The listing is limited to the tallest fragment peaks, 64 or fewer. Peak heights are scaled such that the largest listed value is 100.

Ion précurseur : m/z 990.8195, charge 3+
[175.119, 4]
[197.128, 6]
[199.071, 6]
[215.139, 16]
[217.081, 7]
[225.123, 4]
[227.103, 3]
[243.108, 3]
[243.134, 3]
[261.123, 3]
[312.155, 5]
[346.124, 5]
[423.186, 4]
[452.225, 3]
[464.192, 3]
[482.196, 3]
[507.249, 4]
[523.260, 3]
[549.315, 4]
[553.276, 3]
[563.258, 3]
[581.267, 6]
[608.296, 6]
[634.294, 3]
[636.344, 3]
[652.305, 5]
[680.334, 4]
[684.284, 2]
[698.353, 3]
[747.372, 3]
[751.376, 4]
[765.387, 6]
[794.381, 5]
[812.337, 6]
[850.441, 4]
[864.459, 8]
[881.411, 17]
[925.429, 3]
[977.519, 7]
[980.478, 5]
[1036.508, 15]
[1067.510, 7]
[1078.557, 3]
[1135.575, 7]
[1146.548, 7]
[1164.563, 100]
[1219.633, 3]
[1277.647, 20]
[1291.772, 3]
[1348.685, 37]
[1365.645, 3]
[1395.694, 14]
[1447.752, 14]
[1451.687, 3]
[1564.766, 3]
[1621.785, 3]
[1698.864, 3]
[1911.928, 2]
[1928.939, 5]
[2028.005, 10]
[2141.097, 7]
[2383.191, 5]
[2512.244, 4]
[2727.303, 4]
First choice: ELSEENQLVETGGHVALPSVSWTSSGTR (prob. 99%)
Modifications: none
Theoretical neutral mass: 2969.4367 Da
Bonds covered: 18 of 27
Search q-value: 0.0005
Measured neutral mass: 2969.437 Da
Stretches of unproven order: E1-L2, S3-E4, N6-Q7, E10-T11, G12-H14, S24-T27
Marked peaks:
y(11) 1164.56
y(13) 1348.69
y(12) 1277.65
y(8) 881.41
a(2) 215.14
b(20)-H2O 2+ 1036.51
y(14) 1447.75
y(20) 2028.01
y(11)-H2O 1146.55
y(21) 2141.10
int. SE 217.08
y(10) 1067.51
b(7)-H2O 812.34
y(6) 608.30
int. SE-H2O 199.07
b(3)-H2O 312.16
y(7) 794.38
y(9) 980.48
y(23) 2383.19
int. SEE 346.12
y(19) 1928.94
y(24) 2512.24
y(1) 175.12
b(2)-H2O 225.12
y(5) 507.25
b(2) 243.13
y(17) 1698.86
int. NQ 243.11
b(8)-H2O 925.43
y(19)-NH3 1911.93
b(6)-H2O 684.28

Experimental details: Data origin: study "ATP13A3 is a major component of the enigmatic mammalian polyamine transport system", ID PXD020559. Sample source (organism): Cricetulus griseus. Sample conditions: strain: CHO cells; material: cells; extract: membrane fraction. The digest was prepared with trypsin. Recorded on Q Exactive HF. Note that fragments of known charge are reported as if singly charged.